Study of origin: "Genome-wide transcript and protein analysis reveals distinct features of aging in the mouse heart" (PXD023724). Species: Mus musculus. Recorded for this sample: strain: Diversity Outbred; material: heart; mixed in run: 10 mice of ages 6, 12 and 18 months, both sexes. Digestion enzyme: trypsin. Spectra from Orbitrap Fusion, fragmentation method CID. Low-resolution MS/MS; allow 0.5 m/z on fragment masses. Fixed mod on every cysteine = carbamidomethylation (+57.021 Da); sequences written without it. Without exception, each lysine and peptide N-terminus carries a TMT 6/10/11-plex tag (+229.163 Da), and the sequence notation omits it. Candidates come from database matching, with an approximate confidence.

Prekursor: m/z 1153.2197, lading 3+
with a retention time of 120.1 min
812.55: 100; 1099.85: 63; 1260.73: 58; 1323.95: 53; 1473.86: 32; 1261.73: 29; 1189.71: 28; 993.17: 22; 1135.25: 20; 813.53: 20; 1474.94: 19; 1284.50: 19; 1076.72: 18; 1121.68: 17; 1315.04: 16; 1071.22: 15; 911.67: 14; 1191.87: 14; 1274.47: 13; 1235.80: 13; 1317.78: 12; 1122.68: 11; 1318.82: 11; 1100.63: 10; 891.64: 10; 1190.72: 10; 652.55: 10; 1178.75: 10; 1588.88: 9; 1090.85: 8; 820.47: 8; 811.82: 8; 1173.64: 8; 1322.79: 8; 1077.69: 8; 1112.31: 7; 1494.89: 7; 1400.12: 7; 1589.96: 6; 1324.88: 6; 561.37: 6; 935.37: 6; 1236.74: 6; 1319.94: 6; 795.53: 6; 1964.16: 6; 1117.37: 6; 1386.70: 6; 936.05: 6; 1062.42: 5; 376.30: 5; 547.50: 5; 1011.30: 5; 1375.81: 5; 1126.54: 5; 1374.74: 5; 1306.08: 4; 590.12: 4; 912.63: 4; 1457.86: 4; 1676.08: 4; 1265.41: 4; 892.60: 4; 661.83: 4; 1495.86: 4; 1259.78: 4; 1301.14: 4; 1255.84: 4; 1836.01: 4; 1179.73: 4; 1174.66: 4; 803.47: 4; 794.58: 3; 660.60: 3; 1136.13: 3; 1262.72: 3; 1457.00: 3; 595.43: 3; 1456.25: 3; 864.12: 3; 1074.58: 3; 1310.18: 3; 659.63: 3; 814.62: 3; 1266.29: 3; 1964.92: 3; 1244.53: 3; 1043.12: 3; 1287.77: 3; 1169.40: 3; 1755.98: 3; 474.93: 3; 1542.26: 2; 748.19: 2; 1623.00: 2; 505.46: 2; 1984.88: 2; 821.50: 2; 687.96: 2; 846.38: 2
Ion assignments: 376.30 y1 +K | 505.46 y2 +E | 652.55 y3 +F | 812.55 y4 +C | 911.67 y5 +V | 1121.68 y7 +PL | 1178.75 y8 +G | 1235.80 y9 +G | 1322.79 y10 +S | 1494.89 y12 +GD | 1623.00 y13 +Q | 993.17 y16++ +DSC | 1071.22 y18++ +GV | 1099.85 y19++ +G | 1135.25 y20++ +A | 1191.87 y21++ +L | 1255.84 y22++ +Q | 1284.50 y23++ +G | 1456.25 y26++ +LCA | 547.50 b3 +STE | 660.60 b4 +L | 820.47 b5 +C | 891.64 b6 +A | 1076.72 b8 +GQ | 1189.71 b9 +L | 1260.73 b10 +A | 1317.78 b11 +G | 1374.74 b12 +G | 1473.86 b13 +V | 1588.88 b14 +D | 1836.01 b16 +SC | 1964.16 b17 +Q | 1274.47 b24++ | 1323.95 b25++ +V | 794.58 y4-H2O | 1090.85 y19-H2O++ | 813.53 y4 M+1 | 821.50 b5 M+1 | 892.60 b6 M+1 | 912.63 y5 M+1 | 1077.69 b8 M+1 | 1122.68 y7 M+1 | 1179.73 y8 M+1 | 1190.72 b9 M+1 | 1236.74 y9 M+1 | 1261.73 b10 M+1 | 1318.82 b11 M+1 | 1375.81 b12 M+1 | 1474.94 b13 M+1 | 1495.86 y12 M+1 | 1589.96 b14 M+1
Putative peptide: STELCAGQLAGGVDSCQGDSGGPLVCFEK (99%)
Modified residues: only the fixed ones
Formula: C138[13C]8H235N37[15N]2O51S3
Monoisotopic mass: 3456.6365 Da
Explained intensity: 78%
Bonds covered: 23 of 28
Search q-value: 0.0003
Source protein: Plasminogen (Plg, P20918)
Protein positions: 743-771
Species: Mus musculus
Neutral mass: 3456.637 Da